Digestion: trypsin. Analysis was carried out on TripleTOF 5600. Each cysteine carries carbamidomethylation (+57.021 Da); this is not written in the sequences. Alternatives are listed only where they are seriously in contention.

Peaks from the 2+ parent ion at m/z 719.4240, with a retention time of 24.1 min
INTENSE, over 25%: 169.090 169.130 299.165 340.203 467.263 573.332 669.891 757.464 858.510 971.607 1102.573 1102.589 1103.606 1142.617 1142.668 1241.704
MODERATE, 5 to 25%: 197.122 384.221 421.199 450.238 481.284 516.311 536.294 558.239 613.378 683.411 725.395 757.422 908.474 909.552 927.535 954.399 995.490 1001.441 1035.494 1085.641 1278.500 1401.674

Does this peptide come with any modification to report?
None.

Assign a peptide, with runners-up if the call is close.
{"VPVGNITAAVDLLR": "99%"}

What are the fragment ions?
- a2, 169.13
- b5-NH3, 450.24
- b5, 467.26
- y4, 516.31
- y13 2+, 669.89
- y7, 757.46
- y8, 858.51
- y9, 971.61
- y10, 1085.64
- y11, 1142.67
- y12, 1241.70

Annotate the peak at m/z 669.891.
At m/z 669.891: y13 2+, corresponding to the last 13 residues (PVGNITAAVDLLR), charge 2+.

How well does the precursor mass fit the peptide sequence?
The mass error is -1.2 ppm, as the calculated m/z is 719.4248.

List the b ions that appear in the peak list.
b5.

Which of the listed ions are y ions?
y4, y7, y8, y9, y10, y11, y12 and y13.